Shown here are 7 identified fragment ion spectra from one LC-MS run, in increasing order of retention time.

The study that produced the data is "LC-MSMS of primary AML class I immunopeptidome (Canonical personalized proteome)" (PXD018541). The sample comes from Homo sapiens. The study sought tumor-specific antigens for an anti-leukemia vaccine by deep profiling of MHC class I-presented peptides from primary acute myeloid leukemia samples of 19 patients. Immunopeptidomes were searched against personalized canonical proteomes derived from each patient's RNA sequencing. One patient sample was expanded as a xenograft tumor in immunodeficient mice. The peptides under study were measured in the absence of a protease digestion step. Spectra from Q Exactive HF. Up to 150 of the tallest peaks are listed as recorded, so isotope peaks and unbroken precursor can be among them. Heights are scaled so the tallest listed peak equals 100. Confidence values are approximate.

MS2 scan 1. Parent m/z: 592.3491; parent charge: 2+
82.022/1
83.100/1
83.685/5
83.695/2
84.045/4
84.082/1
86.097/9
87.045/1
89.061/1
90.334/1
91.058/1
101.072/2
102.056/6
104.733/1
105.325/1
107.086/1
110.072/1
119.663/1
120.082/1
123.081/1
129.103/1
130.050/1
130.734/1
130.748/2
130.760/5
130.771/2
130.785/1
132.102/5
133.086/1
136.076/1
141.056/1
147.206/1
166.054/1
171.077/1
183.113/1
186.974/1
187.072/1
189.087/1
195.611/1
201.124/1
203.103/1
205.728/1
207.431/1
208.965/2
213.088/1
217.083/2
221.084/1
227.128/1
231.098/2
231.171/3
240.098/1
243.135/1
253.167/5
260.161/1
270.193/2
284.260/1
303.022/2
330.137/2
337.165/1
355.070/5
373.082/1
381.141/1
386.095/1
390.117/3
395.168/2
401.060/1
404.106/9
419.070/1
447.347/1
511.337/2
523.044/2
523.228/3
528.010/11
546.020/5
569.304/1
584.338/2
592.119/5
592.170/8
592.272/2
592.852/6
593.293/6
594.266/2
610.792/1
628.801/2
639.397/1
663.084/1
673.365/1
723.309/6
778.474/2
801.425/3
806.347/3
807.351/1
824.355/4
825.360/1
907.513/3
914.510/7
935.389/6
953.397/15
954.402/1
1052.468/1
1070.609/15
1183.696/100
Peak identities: 84.045: imm E-H2O; 86.097: imm L/I; 101.072: imm Q; 102.056: imm E; 132.102: y1; 243.135: y2-NH3; 253.167: b2-NH3; 260.161: y2; 270.193: b2; 511.337: b4; 639.397: b5; 673.365: y5; 778.474: b6-NH3; 801.425: y6; 907.513: b7-NH3; 914.510: y7; 1070.609: y8; 1183.696: parent
First choice: LRIQQREQL
Confidence: 0.99
Probable co-eluting peptide: GEAHQAETEVL, 2+, precursor 592.28. Ions: 187.072: b2; 231.171: y2; 395.168: b4; 523.228: b5; 594.266: b6; 723.309: b7; 824.355: b8; 953.397: b9; 1052.468: b10

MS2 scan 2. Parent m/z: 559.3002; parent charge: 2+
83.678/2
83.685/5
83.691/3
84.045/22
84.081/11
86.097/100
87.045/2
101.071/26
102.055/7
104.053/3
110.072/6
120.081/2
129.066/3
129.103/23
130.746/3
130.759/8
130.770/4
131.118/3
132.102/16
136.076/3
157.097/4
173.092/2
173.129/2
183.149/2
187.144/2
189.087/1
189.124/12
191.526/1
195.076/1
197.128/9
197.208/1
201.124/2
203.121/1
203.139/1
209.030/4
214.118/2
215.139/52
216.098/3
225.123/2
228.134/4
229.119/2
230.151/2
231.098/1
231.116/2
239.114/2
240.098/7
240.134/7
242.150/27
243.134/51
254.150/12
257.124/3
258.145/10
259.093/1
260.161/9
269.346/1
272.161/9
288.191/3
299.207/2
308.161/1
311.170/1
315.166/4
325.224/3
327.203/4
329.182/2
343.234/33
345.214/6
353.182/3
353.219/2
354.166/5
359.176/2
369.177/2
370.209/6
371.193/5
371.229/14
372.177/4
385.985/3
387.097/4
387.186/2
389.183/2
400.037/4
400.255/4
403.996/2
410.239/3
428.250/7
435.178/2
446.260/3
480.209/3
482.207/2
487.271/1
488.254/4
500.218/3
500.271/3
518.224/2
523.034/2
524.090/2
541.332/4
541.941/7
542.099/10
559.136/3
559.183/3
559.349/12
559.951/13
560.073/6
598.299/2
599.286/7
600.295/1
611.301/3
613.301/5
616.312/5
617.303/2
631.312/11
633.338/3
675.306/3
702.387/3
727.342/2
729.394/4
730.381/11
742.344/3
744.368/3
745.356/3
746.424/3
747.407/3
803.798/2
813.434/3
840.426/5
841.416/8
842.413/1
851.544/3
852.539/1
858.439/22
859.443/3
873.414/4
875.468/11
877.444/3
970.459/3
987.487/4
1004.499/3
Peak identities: 84.045: imm E-H2O; 84.081: imm K-NH3; 86.097: imm L/I; 101.071: imm Q; 102.055: imm E; 104.053: imm M; 132.102: y1; 203.121: int. MV-CO; 215.139: a2; 225.123: b2-H2O; 228.134: int. VQ; 230.151: int. EK-CO; 231.098: int. EE-CO; 231.116: int. MV; 240.134: int. EK-H2O; 242.150: y2-H2O; 243.134: b2; 257.124: int. QQ; 258.145: int. EK; 259.093: int. EE; 260.161: y2; 354.166: b3-H2O; 359.176: int. MVQ; 369.177: int. EEK-H2O; 370.209: y3-H2O; 371.193: y3-NH3; 372.177: b3; 387.186: int. EEK; 389.183: int. EKM; 487.271: int. KMVQ; 488.254: int. EKMV; 500.271: b4; 613.301: b5-H2O; 631.312: b5; 702.387: a6; 729.394: y6-NH3; 730.381: b6; 746.424: y6; 840.426: b7-H2O; 841.416: b7-NH3; 842.413: b7-NH3 13C; 858.439: b7; 859.443: b7 13C; 875.468: y7; 987.487: y8-NH3
First choice: LEEKMVQQL
Confidence: 0.99

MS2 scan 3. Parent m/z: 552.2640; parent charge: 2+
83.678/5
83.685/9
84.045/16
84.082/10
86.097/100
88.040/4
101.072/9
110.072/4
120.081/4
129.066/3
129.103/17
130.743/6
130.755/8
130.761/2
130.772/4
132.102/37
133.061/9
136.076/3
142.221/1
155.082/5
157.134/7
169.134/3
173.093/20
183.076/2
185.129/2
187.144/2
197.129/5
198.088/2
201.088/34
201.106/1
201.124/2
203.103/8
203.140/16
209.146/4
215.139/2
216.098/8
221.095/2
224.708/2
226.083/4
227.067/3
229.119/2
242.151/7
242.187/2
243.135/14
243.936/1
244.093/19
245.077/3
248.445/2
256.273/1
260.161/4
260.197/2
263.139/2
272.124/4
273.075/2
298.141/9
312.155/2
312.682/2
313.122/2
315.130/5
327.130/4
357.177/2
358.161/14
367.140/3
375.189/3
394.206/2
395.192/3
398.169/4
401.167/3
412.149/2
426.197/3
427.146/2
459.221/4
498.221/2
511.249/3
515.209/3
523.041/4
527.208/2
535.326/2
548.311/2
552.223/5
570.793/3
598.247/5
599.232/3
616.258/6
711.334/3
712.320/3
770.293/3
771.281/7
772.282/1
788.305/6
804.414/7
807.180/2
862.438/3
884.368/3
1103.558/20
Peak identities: 84.045: imm E-H2O; 86.097: imm L/I; 88.040: imm D; 101.072: imm Q; 132.102: y1; 173.093: a2; 183.076: b2-H2O; 187.144: int. TI-CO; 197.129: int. TI-H2O; 198.088: int. NT-H2O; 201.088: b2; 201.124: int. ID-CO; 215.139: int. TI; 216.098: int. NT; 226.083: int. EN-H2O; 229.119: int. ID; 242.151: y2-H2O; 243.135: y2-NH3; 244.093: int. EN; 260.161: y2; 272.124: b3; 315.130: int. AEN; 357.177: y3-H2O; 358.161: y3-NH3; 375.189: y3; 401.167: b4; 515.209: b5; 598.247: b6-H2O; 599.232: b6-NH3; 616.258: b6; 711.334: b7-H2O; 712.320: b7-NH3
First choice: AEAENTIDQL
Confidence: 0.99

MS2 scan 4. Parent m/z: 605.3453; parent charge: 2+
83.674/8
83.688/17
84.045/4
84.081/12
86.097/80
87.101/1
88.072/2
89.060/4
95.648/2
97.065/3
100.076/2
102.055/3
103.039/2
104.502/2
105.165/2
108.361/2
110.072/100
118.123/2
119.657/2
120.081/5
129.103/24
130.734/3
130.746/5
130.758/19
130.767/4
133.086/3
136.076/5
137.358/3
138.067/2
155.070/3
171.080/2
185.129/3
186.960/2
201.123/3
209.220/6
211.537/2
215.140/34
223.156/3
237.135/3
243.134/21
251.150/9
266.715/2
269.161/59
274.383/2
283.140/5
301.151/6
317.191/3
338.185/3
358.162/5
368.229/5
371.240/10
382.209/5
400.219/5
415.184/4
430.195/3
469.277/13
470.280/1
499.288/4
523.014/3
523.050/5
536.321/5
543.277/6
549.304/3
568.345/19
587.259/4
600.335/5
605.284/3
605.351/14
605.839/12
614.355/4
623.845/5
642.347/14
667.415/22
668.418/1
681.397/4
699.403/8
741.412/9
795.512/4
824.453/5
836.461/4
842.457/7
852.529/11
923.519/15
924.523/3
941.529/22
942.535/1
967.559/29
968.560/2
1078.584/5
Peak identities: 84.045: imm E-H2O; 84.081: imm K-NH3; 86.097: imm L/I; 87.101: imm L/I 13C; 102.055: imm E; 110.072: imm H; 201.123: int. VT; 215.140: a2; 237.135: int. VH; 243.134: b2; 251.150: y2-H2O; 269.161: y2; 301.151: int. DGK; 338.185: int. TVH; 358.162: b3; 368.229: y3; 400.219: int. DGKV; 415.184: b4; 430.195: int. EDGK; 469.277: y4; 470.280: y4 13C; 543.277: b5; 568.345: y5; 614.355: a6; 642.347: b6; 667.415: y6; 668.418: y6 13C; 741.412: b7; 795.512: y7; 824.453: b8-H2O; 842.457: b8; 852.529: y8; 923.519: b9-H2O; 924.523: b9-H2O 13C; 941.529: b9; 942.535: b9 13C; 967.559: y9; 968.560: y9 13C; 1078.584: b10
First choice: IEDGKVVTVHL
Confidence: 0.99

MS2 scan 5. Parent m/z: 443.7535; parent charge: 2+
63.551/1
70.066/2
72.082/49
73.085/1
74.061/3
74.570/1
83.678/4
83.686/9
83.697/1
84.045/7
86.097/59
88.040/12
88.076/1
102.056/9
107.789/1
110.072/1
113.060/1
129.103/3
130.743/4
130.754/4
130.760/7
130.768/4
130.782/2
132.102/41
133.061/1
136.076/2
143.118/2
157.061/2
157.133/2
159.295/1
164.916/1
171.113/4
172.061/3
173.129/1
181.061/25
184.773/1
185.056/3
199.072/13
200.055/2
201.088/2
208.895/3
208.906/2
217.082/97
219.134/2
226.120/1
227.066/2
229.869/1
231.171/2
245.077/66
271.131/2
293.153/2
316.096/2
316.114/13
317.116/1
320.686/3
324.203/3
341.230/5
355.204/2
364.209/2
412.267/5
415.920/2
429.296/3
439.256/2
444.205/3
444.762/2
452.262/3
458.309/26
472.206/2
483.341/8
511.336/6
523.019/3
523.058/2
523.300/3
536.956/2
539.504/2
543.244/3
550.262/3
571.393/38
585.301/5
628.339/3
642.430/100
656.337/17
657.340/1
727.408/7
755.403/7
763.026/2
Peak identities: 72.082: imm V; 73.085: imm V 13C; 84.045: imm E-H2O; 86.097: imm L/I; 88.040: a1; 102.056: imm E; 132.102: y1; 143.118: int. AV-CO; 171.113: int. AV; 201.088: int. EA; 217.082: a2; 227.066: b2-H2O; 231.171: y2; 245.077: b2; 293.153: b5 2+; 316.114: b3; 317.116: b3 13C; 341.230: int. AIR; 412.267: int. AIRA; 458.309: y4; 571.393: y5; 585.301: b5; 628.339: a6; 642.430: y6; 656.337: b6; 657.340: b6 13C; 727.408: a7; 755.403: b7
First choice: DEAIRAVL
Confidence: 0.99

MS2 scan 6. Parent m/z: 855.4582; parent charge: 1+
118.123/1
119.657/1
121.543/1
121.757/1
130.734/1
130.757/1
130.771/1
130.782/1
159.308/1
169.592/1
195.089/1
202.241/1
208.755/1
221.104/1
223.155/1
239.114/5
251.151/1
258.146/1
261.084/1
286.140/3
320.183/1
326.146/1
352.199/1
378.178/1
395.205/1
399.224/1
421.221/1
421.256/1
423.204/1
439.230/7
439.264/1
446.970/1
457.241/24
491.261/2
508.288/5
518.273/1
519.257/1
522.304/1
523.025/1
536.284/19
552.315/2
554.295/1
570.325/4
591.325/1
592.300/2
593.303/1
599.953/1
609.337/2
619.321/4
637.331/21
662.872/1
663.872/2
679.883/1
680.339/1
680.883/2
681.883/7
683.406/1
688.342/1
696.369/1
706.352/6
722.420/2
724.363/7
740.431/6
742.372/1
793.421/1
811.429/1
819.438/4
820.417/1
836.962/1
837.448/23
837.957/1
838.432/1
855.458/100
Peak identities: 221.104: int. HT-H2O; 223.155: int. IH-CO; 239.114: int. HT; 251.151: int. IH; 258.146: a3; 286.140: b3; 320.183: y3; 326.146: int. HTS; 352.199: int. IHT; 399.224: b4; 421.256: int. GLIH; 439.230: y4-H2O; 457.241: y4; 508.288: a5; 518.273: b5-H2O; 536.284: b5; 552.315: y5-H2O; 570.325: y5; 609.337: a6; 619.321: b6-H2O; 637.331: b6; 683.406: y6; 696.369: a7; 706.352: b7-H2O; 722.420: y7-H2O; 724.363: b7; 740.431: y7; 837.448: parent-H2O; 838.432: parent-NH3; 855.458: parent
First choice: DGLIHTSL
Confidence: 0.99

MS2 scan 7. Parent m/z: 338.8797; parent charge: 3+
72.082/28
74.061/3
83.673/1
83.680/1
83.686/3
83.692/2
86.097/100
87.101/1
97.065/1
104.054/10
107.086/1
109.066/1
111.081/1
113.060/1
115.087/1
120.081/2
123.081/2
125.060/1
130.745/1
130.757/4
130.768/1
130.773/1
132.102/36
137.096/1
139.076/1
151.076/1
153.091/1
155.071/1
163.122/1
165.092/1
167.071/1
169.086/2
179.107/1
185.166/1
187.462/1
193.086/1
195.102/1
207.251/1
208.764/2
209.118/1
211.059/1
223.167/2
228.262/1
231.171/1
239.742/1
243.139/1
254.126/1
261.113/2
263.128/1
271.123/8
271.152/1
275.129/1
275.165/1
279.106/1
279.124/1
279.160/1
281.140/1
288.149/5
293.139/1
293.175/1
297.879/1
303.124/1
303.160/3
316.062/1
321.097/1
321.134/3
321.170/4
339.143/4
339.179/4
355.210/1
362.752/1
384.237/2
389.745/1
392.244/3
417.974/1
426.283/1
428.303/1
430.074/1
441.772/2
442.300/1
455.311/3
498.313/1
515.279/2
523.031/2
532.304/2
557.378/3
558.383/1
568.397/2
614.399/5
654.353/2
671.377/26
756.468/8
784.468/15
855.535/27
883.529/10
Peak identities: 72.082: imm V; 86.097: imm L/I; 87.101: imm L/I 13C; 104.054: imm M; 132.102: y1; 231.171: y2; 271.123: b2-NH3; 271.152: int. GGR; 288.149: b2; 384.237: int. RLGG; 426.283: int. GRLV; 442.300: y8 2+; 515.279: b5; 557.378: y5; 558.383: y5 13C; 614.399: y6; 654.353: b6-NH3; 671.377: b6; 756.468: a7; 784.468: b7; 855.535: a8; 883.529: b8
First choice: MRLGGRLVL
Confidence: 0.99